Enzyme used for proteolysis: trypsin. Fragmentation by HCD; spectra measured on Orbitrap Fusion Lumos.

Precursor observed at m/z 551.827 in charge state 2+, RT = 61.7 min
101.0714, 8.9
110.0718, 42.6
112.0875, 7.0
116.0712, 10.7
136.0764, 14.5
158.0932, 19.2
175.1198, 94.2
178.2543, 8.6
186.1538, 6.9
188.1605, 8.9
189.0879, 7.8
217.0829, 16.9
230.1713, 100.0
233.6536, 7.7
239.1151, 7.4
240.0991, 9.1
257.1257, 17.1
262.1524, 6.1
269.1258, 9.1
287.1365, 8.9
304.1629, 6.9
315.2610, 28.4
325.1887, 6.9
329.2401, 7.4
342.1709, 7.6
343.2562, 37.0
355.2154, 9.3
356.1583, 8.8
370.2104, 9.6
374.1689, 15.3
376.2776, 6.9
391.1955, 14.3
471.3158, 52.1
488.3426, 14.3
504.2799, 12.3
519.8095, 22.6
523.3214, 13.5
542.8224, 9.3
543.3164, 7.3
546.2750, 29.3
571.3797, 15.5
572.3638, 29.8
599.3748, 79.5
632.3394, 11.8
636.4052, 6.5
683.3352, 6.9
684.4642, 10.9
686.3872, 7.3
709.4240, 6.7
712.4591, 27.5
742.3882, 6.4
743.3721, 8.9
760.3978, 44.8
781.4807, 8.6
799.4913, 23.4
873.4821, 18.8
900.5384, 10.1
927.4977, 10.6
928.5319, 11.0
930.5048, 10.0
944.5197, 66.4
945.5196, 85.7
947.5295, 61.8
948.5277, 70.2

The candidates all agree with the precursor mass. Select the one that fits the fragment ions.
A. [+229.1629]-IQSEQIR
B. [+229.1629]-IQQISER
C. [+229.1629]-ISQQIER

Chosen: B ([+229.1629]-IQQISER). Ion matches (b and y): 6 for A, 12 for B and 6 for C.

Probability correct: 99%
Fragment ions: 101.0714 -> immonium Q | 112.0875 -> immonium R-NH3 | 158.0932 -> y1-NH3 | 175.1198 -> y1 | 230.1713 -> whole tag | 287.1365 -> y2-NH3 | 304.1629 -> y2 | 315.2610 -> a1 | 343.2562 -> b1 | 370.2104 -> int(QQI) | 374.1689 -> y3-NH3 | 391.1955 -> y3 | 471.3158 -> b2 | 504.2799 -> y4 | 542.8224 -> precursor-H2O++ | 543.3164 -> precursor-NH3++ | 571.3797 -> a3 | 599.3748 -> b3 | 632.3394 -> y5 | 684.4642 -> a4 | 712.4591 -> b4 | 742.3882 -> y6-H2O | 743.3721 -> y6-NH3 | 760.3978 -> y6 | 781.4807 -> b5-H2O | 799.4913 -> b5 | 900.5384 -> a6 | 928.5319 -> b6